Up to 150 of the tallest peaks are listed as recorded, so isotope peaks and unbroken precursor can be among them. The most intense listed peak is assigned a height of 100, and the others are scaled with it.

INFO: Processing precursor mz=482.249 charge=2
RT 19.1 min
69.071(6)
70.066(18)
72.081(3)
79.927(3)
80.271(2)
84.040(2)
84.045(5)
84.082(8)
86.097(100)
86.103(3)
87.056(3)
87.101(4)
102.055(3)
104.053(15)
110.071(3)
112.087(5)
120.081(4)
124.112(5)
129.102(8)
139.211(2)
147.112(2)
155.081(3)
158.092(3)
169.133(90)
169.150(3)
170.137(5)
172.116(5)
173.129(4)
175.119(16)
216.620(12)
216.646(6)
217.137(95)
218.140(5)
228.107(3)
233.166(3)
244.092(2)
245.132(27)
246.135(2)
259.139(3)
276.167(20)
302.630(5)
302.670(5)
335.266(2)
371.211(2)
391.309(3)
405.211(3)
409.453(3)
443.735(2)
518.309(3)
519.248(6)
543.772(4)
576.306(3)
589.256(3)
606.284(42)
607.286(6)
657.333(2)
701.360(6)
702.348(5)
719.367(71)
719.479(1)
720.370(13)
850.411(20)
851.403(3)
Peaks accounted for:
mz,ion
175.119,y1
276.167,y2
405.211,y3
519.248,y4
606.284,y5
719.367,y6
850.411,y7
245.132,b2
158.092,y1-NH3
259.139,y2-NH3
589.256,y5-NH3
701.360,y6-H2O
702.348,y6-NH3
217.137,a2
244.092,internal NE
84.045,imm. E-H2O
86.097,imm. L/I
87.056,imm. N
102.055,imm. E
104.053,imm. M
112.087,imm. R-NH3
87.101,imm. L/I 13C
218.140,a2 13C
246.135,b2 13C
607.286,y5 13C
720.370,y6 13C
Assignment: IMLSNETR (prob. 0.99)
Cleavages seen: 7 of 7 | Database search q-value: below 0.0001 | Source protein: phosphoglucomutase (alpha-D-glucose-1,6-bisphosphate-dependent) (EmuJ_000943900, A0A068YB15) | Residues: 507-514 | Precursor neutral mass: 962.483 Da | Residues whose order the peaks leave open: none

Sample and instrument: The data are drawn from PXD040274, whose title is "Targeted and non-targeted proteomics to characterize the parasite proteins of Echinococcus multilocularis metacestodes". The analysed material came from Echinococcus multilocularis. Sample details: material: metacestode vesicle tissue; method: nanoLC C18, Q Exactive, data-dependent label-free. The peptides result from digestion with trypsin. Which fragmentation method? HCD.